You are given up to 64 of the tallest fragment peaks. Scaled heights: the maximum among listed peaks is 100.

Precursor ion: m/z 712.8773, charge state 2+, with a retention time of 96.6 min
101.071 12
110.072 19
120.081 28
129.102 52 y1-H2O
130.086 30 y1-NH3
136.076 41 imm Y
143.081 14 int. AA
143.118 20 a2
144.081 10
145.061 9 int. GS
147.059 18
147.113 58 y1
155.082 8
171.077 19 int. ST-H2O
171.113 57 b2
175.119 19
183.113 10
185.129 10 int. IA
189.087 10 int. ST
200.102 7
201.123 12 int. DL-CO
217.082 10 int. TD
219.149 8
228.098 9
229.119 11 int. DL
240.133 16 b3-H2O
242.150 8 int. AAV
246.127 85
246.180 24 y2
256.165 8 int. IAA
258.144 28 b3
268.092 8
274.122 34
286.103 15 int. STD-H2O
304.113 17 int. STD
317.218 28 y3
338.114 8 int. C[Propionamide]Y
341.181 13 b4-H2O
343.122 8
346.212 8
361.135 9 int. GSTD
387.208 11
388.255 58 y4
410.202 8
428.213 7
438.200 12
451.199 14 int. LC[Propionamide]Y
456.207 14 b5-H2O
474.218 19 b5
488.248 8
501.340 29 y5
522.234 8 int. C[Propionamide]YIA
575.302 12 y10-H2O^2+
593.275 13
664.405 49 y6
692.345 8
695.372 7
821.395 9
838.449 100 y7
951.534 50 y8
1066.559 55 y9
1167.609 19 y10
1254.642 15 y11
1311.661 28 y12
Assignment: LGSTDLC[Propionamide]YIAAVK
Confidence: 90%
Modifications: propionamide on C7; Molecular formula: C63H105N15O20S; Intensity explained: 73%; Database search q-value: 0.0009; Observed mass: 1423.740 Da; Order not fixed by the main ion series: none

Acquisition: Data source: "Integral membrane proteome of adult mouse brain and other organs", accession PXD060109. Derived from Mus musculus. Label-free quantitative proteomics of integral membrane fractions from brain and other organs of adult wild-type mice, used to compare the abundance of calcium transport systems (PMCA, NCX, SERCA) across tissues. There is one run per tissue. Conditions of this sample: genotype: wild type; material: intestine; extract: integral membrane fraction (carbonate-extracted); time: adult. Proteolysis was carried out with trypsin.